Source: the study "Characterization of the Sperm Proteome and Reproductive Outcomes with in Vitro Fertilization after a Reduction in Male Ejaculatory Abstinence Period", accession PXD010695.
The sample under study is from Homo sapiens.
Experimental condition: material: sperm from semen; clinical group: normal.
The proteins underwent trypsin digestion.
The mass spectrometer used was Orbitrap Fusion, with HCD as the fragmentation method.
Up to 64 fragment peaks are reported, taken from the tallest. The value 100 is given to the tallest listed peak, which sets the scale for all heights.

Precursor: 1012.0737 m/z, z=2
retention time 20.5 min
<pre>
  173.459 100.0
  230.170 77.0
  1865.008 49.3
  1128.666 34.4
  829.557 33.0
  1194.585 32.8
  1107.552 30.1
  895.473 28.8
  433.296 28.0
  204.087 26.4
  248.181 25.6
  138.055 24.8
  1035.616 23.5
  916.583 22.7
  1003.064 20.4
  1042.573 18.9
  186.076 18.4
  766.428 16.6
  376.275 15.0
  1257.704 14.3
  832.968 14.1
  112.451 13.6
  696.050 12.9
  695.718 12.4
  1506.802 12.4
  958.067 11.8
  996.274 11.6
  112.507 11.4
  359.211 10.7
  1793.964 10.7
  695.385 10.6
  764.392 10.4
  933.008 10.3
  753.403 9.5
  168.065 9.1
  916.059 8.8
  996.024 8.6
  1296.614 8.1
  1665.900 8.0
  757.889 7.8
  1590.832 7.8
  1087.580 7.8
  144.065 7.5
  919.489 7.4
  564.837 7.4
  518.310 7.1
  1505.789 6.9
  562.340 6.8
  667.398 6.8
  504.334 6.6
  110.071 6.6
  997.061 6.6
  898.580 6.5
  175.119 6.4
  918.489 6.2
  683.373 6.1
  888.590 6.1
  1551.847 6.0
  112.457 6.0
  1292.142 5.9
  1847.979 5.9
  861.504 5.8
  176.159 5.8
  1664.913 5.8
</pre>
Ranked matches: {"[TMT6plex]-ELK[TMT6plex]SPDEGFEGK[TMT6plex]": "99%"}
Modifications: a TMT 6/10/11-plex tag on the N-terminus, a TMT 6/10/11-plex tag on K3 and a TMT 6/10/11-plex tag on K12 | Formula: C82[13C]12H150N17[15N]3O28 | Precursor mass error: +4.3 ppm | Cleavages seen: 9 of 11 | Observed mass: 2022.133 Da | Order not shown by the fragments: P5-D6, G8-F9
Fragment assignments: 376.275 = y1; 433.296 = y2; 562.340 = y3; 766.428 = y5; 895.473 = y6; 1107.552 = y8; 1194.585 = y9; 1551.847 = y10; 1664.913 = y11; 832.968 = y11++; 359.211 = b1; 829.557 = b3; 916.583 = b4; 1128.666 = b6; 564.837 = b6++; 1257.704 = b7; 1590.832 = b10; 898.580 = b4-H2O; 888.590 = a4; 1003.064 = parent-H2O++; 230.170 = whole tag